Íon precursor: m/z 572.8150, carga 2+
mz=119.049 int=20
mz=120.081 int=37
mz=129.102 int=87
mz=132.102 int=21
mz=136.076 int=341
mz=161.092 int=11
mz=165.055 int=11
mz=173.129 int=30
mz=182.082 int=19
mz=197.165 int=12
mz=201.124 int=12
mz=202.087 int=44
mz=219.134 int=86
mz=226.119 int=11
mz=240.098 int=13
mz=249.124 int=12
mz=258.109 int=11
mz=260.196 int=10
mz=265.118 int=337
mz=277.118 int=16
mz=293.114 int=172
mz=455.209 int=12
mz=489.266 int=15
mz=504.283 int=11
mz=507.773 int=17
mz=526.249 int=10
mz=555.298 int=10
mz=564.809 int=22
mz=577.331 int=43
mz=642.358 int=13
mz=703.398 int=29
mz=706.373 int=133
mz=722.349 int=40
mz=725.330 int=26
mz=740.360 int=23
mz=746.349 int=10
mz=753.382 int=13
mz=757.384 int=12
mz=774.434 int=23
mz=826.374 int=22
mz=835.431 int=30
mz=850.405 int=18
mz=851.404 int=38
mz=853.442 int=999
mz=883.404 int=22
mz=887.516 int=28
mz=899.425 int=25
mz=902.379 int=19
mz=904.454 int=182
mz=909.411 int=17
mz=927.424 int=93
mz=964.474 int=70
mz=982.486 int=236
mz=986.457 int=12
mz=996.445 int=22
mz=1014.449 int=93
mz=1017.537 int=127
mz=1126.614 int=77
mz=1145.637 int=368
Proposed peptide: QEIATLDNKI
Match confidence: probable, 90%
Alternative assignments: none found
Molecular formula: C49H85N13O18; Share of listed intensity explained: 4%; Bond coverage: 6 of 9; Source protein: SWI/SNF-related matrix-associated actin-dependent regulator of chromatin subfamily D member 1 (SMARCD1, Q96GM5); Species: Homo sapiens; Order not shown by the fragments: Q1-E2, T5-L6, D7-N8
Fragment ions:
mz,ion
132.102,y1
260.196,y2
489.266,y4
703.398,y6
774.434,y7
887.516,y8
258.109,b2
240.098,b2-H2O
526.249,b5-NH3
753.382,b7-H2O
Probably mixed in: YEFERTTSI, charge 2, m/z 573.28; its peaks: y2 219.134, b2 293.114, y5 577.331, y6 706.373, b6 826.374, y7 853.442, b7 927.424, y8 982.486, b8 1014.449

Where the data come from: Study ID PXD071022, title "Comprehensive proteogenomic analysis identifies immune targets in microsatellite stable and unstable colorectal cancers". The sample is from Homo sapiens. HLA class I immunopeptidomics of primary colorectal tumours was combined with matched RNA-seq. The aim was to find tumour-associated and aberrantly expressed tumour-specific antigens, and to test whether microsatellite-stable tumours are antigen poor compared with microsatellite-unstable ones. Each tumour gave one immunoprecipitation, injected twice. Sample conditions: material: primary tumor tissue (large intestine); clinical group: mucinous adenocarcinoma; extract: HLA class I peptides (W6/32 immunoprecipitation). Enzyme field: none; sample not digested. Mass spectrometer used: Orbitrap Ascend.